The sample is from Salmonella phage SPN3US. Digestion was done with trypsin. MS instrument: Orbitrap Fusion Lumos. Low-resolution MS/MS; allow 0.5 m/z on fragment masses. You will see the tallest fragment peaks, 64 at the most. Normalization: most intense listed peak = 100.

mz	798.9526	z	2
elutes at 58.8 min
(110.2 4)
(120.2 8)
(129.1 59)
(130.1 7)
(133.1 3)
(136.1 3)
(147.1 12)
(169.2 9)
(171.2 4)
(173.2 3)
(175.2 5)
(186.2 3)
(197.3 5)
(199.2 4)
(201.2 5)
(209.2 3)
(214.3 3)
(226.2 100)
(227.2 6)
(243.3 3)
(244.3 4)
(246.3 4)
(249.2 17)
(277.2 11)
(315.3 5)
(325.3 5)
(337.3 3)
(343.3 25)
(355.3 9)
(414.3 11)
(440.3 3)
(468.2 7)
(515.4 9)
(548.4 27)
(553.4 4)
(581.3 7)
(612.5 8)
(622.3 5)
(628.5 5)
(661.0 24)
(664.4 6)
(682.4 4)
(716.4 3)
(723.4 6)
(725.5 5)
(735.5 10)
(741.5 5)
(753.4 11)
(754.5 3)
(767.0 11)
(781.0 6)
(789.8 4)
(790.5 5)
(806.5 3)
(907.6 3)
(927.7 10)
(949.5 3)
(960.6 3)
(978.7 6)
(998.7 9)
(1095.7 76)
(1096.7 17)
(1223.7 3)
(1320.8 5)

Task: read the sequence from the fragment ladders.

The neutral mass is 1595.891 Da for the 2+ precursor at m/z 798.9526.

Here is the y series, read from the C-terminus and starting from water plus a proton (19.018):
y1 147.1: +128.1 = K/Q
y2 246.3: +99.2 = V
y3 343.3: +97.0 = P
y4 414.3: +71.0 = A
y5 515.4: +101.1 = T
y6 628.5: +113.1 = L/I
y7 741.5: +113.0 = L/I
y(n) 927.7: +186.2 = possibly W, or A + D, or E + G, or S + V (order not shown)
y(n) 998.7: +71.0 = A
y(n) 1095.7: +97.0 = P
y(n) 1223.7: +128.0 = K/Q
y(n) 1320.8: +97.1 = P
Whole peptide (MH+) minus the last y ion: 276.1 = possibly E + F, or E + M(+15.99), or L/I + Y (order not shown)

What the steps support is [gap 276.1]P(K/Q)PA[gap 186.2]LLTAPV(K/Q); they leave the rest open. Read L as L or I.

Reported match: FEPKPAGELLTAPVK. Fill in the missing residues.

- FE: calculated 276.111, observed 276.1
- GE: calculated 186.064, observed 186.2
Whole peptide: calculated 1595.892 Da, measured 1595.891.

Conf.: confident
Fragment matches:
* 129.1 = y1-H2O
* 147.1 = y1
* 246.3 = y2
* 249.2 = a2
* 277.2 = b2
* 325.3 = y3-H2O
* 343.3 = y3
* 355.3 = b7-H2O 2+
* 414.3 = y4
* 515.4 = y5
* 548.4 = y11 2+
* 581.3 = b5-H2O
* 612.5 = y12 2+
* 628.5 = y6
* 661.0 = y13 2+
* 725.5 = y14 2+
* 741.5 = y7
* 927.7 = y9
* 998.7 = y10
* 1095.7 = y11
* 1096.7 = y11 isotope
* 1223.7 = y12
* 1320.8 = y13